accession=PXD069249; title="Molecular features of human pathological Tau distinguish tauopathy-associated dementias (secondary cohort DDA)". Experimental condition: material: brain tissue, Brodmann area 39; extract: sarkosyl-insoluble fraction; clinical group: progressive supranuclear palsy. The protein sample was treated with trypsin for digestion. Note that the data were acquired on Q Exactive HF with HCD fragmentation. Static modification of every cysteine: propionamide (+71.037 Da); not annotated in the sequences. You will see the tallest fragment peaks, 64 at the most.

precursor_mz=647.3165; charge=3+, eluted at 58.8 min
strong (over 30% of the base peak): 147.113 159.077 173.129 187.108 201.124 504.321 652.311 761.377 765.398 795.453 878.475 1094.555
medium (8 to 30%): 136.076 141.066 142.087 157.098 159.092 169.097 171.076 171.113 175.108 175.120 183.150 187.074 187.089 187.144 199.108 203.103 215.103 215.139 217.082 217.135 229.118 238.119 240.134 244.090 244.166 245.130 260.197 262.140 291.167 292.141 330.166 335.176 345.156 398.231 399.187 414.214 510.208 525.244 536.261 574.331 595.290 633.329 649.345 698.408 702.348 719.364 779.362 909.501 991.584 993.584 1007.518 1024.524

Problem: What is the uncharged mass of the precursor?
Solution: The m/z less the proton mass (1.00728), all multiplied by 3, is 1938.928 Da.

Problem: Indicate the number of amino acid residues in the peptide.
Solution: 17 residues in total.

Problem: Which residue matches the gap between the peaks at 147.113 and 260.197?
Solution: The two peaks differ by 113.084; this matches leucine or isoleucine (L/I), residue mass 113.084.

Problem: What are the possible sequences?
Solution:
* DQCIQTGVDNPGHPFIK, probability 0.99

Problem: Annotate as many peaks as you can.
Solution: 147.11 (y1) | 244.09 (b2) | 260.20 (y2) | 398.23 (y7^2) | 504.32 (y4) | 698.41 (y6) | 795.45 (y7) | 909.50 (y8) | 1024.52 (y9)